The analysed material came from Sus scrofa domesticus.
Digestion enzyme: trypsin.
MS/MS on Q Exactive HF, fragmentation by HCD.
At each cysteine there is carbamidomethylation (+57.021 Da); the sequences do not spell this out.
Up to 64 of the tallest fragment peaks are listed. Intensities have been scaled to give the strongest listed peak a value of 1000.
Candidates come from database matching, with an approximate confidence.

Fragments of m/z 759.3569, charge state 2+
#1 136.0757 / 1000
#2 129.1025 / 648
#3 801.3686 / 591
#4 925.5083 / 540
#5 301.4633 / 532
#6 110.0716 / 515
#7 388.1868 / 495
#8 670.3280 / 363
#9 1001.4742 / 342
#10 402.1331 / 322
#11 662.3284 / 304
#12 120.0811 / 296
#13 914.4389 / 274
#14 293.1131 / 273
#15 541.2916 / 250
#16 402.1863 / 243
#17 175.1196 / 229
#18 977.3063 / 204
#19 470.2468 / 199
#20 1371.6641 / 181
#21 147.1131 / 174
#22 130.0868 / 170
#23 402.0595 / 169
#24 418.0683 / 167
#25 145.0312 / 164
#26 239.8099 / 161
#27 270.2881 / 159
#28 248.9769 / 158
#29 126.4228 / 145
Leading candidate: (-17.03)-QLYESLMEAHASR (very strong, 99%)
Mods: cyclisation to pyroglutamate on the N-terminus | Chemical formula: C65H100N18O22S | Calculated monoisotopic mass: 1516.6980 Da | Precursor mass error: +0.8 ppm | Bond coverage: 8 of 12 | Measured neutral mass: 1516.699 Da
Annotation: {"imm H": 110.0716, "imm Y": 136.0757, "y1+": 175.1196, "int YE": 293.1131, "b3+": 388.1868, "y4+": 470.2468, "y5+": 541.2916, "y6+": 670.3280, "y7+": 801.3686, "y8+": 914.4389, "y9+": 1001.4742}